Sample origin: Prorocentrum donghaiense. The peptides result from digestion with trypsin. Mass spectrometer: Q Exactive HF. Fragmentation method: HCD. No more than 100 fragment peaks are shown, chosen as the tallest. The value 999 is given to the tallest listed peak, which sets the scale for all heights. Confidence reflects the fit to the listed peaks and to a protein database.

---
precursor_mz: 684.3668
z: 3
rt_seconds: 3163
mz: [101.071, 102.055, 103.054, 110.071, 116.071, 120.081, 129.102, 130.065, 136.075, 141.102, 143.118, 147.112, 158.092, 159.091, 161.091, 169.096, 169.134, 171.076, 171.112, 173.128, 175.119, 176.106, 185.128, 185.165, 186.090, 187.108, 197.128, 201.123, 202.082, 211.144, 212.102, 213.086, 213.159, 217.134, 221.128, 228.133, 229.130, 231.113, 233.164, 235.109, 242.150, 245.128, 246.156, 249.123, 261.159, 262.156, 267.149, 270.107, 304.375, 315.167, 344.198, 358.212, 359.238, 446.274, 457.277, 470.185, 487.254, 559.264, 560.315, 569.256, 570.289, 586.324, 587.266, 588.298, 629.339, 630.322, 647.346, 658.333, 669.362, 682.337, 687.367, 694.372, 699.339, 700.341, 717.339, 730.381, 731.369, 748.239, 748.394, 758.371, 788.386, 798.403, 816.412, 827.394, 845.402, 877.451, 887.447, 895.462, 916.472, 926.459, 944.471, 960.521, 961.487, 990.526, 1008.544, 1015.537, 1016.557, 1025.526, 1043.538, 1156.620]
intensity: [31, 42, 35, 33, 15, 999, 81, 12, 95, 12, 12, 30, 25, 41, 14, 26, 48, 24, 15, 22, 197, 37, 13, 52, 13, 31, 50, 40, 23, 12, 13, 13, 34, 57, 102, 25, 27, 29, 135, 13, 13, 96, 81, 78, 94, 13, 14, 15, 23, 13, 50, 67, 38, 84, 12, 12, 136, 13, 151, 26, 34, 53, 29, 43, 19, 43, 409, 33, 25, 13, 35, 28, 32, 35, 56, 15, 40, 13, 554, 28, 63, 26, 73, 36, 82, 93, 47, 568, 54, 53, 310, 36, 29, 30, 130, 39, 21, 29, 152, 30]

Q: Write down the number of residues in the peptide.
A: 19 amino acid residues.

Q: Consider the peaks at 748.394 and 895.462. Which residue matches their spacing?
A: Measured gap 147.068 versus residue mass 147.068: a match to phenylalanine (F).

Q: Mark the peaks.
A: y1 = 175.119; y2 = 246.156; y3 = 359.238; y4 = 446.274; y5 = 560.315; y6 = 647.346; y7 = 748.394; y8 = 895.462; y9 = 1008.544; b2 = 197.128; b3 = 344.198; b4 = 457.277; b5 = 586.324; b6 = 687.367; b7 = 816.412; b8 = 887.447; b9 = 944.471; b10 = 1043.538; b11 = 1156.620; y1-NH3 = 158.092; y2-NH3 = 229.130; y6-H2O = 629.339; y6-NH3 = 630.322; y7-H2O = 730.381; y7-NH3 = 731.369; y8-H2O = 877.451; y9-H2O = 990.526; b6-H2O = 669.362; b7-H2O = 798.403; b9-H2O = 926.459; b10-H2O = 1025.526; a2 = 169.134; a9 = 916.472; internal-SI-CO = 173.128; internal-IA = 185.128; internal-VI-CO = 185.165; internal-SI = 201.123; internal-SN = 202.082; internal-VI = 213.159; internal-PF-CO = 217.134; internal-FT-CO = 221.128; internal-AGV = 228.133; internal-FT-H2O = 231.113; internal-FL-CO = 233.164; internal-PF = 245.128; internal-FT = 249.123; internal-FL = 261.159; internal-NSI = 315.167; internal-PFL = 358.212; internal-PFLE = 487.254; internal-PFLET = 588.298; internal-PFLETE = 717.339; immonium E = 102.055; immonium F = 120.081

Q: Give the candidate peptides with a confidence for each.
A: VPFLETEAGVIFTSNSIAR
P(correct): 0.99

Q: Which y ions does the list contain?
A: y1, y2, y3, y4, y5, y6, y7, y8 and y9.

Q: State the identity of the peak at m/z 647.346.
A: The ion at m/z 647.346 is y6, corresponding to the last 6 residues (SNSIAR), charge 1+.